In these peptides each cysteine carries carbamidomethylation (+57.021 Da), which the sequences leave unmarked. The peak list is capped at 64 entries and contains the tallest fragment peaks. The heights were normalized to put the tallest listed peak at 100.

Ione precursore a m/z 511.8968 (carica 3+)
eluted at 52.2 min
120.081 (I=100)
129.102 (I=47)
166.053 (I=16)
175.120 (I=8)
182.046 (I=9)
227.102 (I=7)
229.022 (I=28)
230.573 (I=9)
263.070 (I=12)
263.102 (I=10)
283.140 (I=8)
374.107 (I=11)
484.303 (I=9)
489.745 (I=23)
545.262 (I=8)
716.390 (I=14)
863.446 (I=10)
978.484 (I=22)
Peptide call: KRMAGTAFDFENM(ox)
Match probability: 0.90
Modified residues: oxidation on M13
Formula: C65H100N18O21S2
Calculated mass: 1532.6752 Da
Precursor mass error: -4.3 ppm
Taxon: Homo sapiens
Neutral mass: 1532.669 Da
Order not fixed by the main ion series: K1-A7, F8-D9, F10-N12
What each peak is: immonium F at 120.081, b9^2 at 489.745, b9 at 978.484, y1 at 166.053, b7 at 716.390, y2-NH3 at 263.070, internal FD at 263.102

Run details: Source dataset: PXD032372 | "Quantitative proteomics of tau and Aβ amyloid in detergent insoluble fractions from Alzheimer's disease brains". The sample analysed here came from Homo sapiens. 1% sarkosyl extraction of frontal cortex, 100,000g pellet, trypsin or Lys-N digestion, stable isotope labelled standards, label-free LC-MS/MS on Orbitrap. enzyme=Lys-N. Spectra were recorded on Orbitrap Eclipse using HCD fragmentation.